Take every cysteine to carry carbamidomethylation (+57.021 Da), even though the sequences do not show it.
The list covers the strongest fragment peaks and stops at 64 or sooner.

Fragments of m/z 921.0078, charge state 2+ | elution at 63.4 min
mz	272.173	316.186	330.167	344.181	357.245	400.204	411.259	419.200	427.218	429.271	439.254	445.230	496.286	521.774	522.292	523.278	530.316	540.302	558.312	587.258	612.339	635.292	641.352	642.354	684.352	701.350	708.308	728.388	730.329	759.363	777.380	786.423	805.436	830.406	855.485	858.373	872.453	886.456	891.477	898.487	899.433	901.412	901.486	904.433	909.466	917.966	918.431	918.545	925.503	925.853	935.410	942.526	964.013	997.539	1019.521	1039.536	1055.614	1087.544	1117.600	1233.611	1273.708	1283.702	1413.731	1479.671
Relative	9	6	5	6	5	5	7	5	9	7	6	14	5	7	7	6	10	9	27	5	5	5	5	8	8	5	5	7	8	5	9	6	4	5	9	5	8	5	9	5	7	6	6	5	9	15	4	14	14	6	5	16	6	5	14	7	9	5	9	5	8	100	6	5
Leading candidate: ITTLEPMISGLQEALPK
Confidence: firm
Competing matches: none close
Elemental formula: C82H141N19O26S
Monoisotopic mass: 1840.0016 Da
Mass error: -0.3 ppm
Bonds covered: 8 of 16
Neutral mass: 1840.001 Da
Interpreted peaks:
* 357.245 = y3
* 855.485 = y8
* 942.526 = y9
* 1055.614 = y10
* 1283.702 = y12
* 642.354 = y12++
* 316.186 = b3
* 429.271 = b4
* 558.312 = b5
* 1413.731 = b13
* 925.503 = y9-NH3
* 805.436 = y15-NH3++
* 411.259 = b4-H2O
* 540.302 = b5-H2O
* 530.316 = a5
* 344.181 = int. TLE
* 445.230 = int. TTLE

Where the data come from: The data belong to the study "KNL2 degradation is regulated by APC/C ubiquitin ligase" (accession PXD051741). The sample was taken from Arabidopsis thaliana. Experimental condition: extract: IgG bead affinity purification, in-gel tryptic digest. The proteins were cleaved with trypsin. Instrument = maXis.